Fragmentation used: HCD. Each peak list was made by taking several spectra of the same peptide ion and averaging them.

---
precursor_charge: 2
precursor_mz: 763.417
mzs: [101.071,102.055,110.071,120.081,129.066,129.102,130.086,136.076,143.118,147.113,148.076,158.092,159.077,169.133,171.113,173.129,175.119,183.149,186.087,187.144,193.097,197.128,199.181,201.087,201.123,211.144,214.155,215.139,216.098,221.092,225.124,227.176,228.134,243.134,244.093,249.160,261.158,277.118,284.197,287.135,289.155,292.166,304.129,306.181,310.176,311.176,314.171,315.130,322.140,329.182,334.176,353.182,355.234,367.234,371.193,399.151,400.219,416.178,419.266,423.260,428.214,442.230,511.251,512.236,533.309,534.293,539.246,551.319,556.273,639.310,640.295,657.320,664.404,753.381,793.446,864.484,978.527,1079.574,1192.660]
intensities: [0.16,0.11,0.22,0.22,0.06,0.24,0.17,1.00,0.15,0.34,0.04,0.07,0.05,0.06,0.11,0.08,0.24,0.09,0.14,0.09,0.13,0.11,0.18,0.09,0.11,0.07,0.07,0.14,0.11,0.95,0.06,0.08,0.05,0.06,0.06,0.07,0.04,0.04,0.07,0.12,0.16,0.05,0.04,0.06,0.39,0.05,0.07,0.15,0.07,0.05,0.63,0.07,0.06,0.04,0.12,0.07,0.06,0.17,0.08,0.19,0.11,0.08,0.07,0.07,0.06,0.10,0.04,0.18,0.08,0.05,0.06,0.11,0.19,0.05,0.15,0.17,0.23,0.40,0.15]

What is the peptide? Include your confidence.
{"YGLLTNAELQIYK": "almost certain, 99%"}

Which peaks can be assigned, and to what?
{"147.113": "y1", "310.176": "y2", "423.260": "y3", "551.319": "y4", "664.404": "y5", "793.446": "y6", "864.484": "y7", "978.527": "y8", "1079.574": "y9", "1192.660": "y10", "221.092": "b2", "334.176": "b3", "129.102": "y1-H2O", "130.086": "y1-NH3", "292.166": "y2-H2O", "533.309": "y4-H2O", "534.293": "y4-NH3", "193.097": "a2", "306.181": "a3", "143.118": "GL-CO internal", "158.092": "NA-CO internal", "171.113": "GL internal", "186.087": "NA internal", "187.144": "LT-CO internal", "197.128": "LT-H2O internal", "199.181": "LL-CO internal", "201.087": "AE internal", "215.139": "LT internal", "216.098": "TN internal", "225.124": "EL-H2O internal", "227.176": "LL internal", "243.134": "EL internal", "284.197": "GLL internal", "287.135": "TNA internal", "311.176": "LTN-H2O internal", "314.171": "AEL internal", "315.130": "NAE internal", "329.182": "LTN internal", "353.182": "ELQ-H2O internal", "355.234": "LQI internal", "371.193": "ELQ internal", "400.219": "LTNA internal", "416.178": "TNAE internal", "428.214": "NAEL internal", "442.230": "AELQ internal", "101.071": "imm. Q", "102.055": "imm. E", "136.076": "imm. Y"}